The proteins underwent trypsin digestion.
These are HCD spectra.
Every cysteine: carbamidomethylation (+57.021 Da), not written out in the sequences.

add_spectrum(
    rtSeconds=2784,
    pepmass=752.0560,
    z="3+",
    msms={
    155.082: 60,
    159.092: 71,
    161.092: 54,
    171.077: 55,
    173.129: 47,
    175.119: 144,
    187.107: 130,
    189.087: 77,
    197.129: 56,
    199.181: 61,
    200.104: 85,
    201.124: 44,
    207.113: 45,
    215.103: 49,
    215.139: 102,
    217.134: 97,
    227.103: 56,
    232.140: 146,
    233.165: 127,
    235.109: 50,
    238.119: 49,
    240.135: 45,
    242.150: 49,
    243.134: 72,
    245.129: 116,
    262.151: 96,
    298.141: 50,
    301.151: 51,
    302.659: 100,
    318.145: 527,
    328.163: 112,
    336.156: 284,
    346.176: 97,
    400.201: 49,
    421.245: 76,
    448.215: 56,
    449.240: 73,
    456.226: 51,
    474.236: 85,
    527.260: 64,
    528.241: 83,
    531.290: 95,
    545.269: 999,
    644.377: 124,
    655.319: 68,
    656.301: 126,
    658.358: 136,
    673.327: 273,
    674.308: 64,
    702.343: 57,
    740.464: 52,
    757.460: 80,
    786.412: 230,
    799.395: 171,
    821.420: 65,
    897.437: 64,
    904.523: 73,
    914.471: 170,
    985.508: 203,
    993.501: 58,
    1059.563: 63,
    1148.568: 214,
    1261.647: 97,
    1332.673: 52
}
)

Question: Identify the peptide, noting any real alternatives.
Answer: TSFIPFTQALYAQLQPSEGR
Confidence: high

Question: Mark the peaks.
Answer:
| m/z | ion |
|---|---|
| 175.119 | y1 |
| 232.140 | y2 |
| 448.215 | y4 |
| 545.269 | y5 |
| 673.327 | y6 |
| 786.412 | y7 |
| 914.471 | y8 |
| 985.508 | y9 |
| 1148.568 | y10 |
| 1261.647 | y11 |
| 189.087 | b2 |
| 336.156 | b3 |
| 449.240 | b4 |
| 993.501 | b9 |
| 527.260 | y5-H2O |
| 528.241 | y5-NH3 |
| 655.319 | y6-H2O |
| 656.301 | y6-NH3 |
| 328.163 | y6-H2O(2+) |
| 897.437 | y8-NH3 |
| 171.077 | b2-H2O |
| 318.145 | b3-H2O |
| 161.092 | a2 |
| 421.245 | a4 |
| 200.104 | internal QA |
| 207.113 | internal SF-CO |
| 217.134 | internal PF-CO |
| 235.109 | internal SF |
| 242.150 | internal QL |
| 245.129 | internal PF |
| 301.151 | internal TQA |
| 346.176 | internal PFT |
| 474.236 | internal PFTQ |
| 658.358 | internal PFTQAL |

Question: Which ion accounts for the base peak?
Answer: mz=545.269; ion=y5; description=the last 5 residues (PSEGR), charge 1+

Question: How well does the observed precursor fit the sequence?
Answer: Calculated m/z 752.0549 implies an error of +1.4 ppm.

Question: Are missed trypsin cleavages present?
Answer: No missed sites.

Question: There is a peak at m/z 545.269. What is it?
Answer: The peak at m/z 545.269 comes from y5, that is, the last 5 residues (PSEGR), charge 1+.